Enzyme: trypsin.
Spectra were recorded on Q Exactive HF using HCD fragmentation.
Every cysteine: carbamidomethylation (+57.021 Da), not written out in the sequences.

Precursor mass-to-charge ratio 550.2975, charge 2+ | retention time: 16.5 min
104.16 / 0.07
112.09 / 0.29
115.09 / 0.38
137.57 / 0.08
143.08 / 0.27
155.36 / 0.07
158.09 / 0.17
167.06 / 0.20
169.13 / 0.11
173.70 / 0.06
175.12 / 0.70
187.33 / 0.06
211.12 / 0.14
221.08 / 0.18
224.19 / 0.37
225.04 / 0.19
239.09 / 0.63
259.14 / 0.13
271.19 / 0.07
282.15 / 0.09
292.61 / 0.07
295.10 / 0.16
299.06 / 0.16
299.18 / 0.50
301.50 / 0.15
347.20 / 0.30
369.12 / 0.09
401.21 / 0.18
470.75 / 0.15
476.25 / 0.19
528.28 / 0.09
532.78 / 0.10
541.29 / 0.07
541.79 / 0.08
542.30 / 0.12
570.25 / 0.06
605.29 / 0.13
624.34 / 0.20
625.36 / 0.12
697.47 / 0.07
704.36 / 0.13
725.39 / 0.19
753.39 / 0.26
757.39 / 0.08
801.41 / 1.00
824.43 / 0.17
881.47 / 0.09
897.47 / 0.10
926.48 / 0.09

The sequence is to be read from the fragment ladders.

The precursor's neutral mass is 1098.580 Da, given m/z 550.2975 and charge 2+.

With water plus a proton (19.018) as the starting point, the y ladder from the C-terminus reads:
y1 175.12: +156.10 = R
y3 347.20: +172.08 = maybe A + T; order not shown
y4 476.25: +129.05 = E
y5 605.29: +129.04 = E
y6 704.36: +99.07 = V
y7 801.41: +97.05 = P
Going from the last y ion to the whole peptide (MH+): 298.18 = an unassigned stretch

b series, read from the N-terminus, beginning at a proton (1.007):
b2 143.08: +142.07 = perhaps A + A
b3 299.18: +156.10 = R
b(n) 624.34: +325.16 = an unassigned stretch
b(n) 753.39: +129.05 = E
b(n) 824.43: +71.04 = A
Step from the final b ion to the whole peptide (MH+ - H2O): 257.15 = maybe E + K, or R + T; order not shown

From b 824.43, y 175.12 and the neutral mass: 101.05 = T

Combined: <gap 142.07>RPVEEATR. These steps give only the mass of each gap.

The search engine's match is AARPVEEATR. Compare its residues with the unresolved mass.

- AA: calculated 142.074, observed 142.07
Its calculated mass is 1098.578 Da, and the precursor gives 1098.580.

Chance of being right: 0.99
Interpreted peaks:
ion	m/z
Imm-R-NH3	112.09
a2	115.09
b2	143.08
y1-NH3	158.09
y1	175.12
y2-NH3	259.14
a3	271.19
b3-NH3	282.15
b3	299.18
y3	347.20
y7++	401.21
y8-NH3++	470.75
y4	476.25
p-H2O++	541.29
p-NH3++	541.79
y5	605.29
b6	624.34
y6	704.36
a7	725.39
b7	753.39
y7	801.41
b8	824.43